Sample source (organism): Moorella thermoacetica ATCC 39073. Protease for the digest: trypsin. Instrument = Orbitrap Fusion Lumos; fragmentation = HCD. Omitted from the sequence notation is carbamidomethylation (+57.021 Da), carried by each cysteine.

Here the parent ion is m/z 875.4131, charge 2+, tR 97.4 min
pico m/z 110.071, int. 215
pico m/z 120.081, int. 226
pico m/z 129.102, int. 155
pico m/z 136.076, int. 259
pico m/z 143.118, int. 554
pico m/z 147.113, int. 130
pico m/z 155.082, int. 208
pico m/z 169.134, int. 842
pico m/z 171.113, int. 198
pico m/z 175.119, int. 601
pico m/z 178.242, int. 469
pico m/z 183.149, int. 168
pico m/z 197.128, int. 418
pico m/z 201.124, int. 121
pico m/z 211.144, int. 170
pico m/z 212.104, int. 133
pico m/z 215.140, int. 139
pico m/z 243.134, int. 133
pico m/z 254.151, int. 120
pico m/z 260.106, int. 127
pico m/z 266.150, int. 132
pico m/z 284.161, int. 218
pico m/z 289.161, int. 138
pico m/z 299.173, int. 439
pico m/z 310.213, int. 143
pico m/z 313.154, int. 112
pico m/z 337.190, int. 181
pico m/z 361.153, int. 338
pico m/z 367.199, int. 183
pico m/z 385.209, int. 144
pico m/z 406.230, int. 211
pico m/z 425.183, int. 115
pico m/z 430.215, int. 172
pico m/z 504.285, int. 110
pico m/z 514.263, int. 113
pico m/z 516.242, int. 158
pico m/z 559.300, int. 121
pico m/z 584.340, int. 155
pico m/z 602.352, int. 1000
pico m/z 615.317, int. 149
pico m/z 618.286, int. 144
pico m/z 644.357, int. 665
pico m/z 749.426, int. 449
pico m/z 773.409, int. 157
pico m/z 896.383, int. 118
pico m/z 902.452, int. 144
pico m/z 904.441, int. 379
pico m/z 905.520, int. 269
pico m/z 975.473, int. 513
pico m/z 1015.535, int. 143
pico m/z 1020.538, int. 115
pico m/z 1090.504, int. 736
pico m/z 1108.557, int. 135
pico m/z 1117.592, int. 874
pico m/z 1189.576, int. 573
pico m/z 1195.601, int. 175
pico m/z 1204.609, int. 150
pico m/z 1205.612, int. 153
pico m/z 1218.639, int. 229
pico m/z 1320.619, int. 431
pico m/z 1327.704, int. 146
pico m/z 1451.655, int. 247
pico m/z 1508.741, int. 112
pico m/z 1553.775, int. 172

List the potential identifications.
1. GIQMMVDAMEPQMIR (prob. 99%)

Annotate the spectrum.
| m/z | ion |
|---|---|
| 143.118 | a2 |
| 171.113 | b2 |
| 175.119 | y1 |
| 299.173 | b3 |
| 430.215 | b4 |
| 644.357 | y5 |
| 773.409 | y6 |
| 904.441 | y7 |
| 975.473 | y8 |
| 1090.504 | y9 |
| 1189.576 | y10 |
| 1320.619 | y11 |
| 1451.655 | y12 |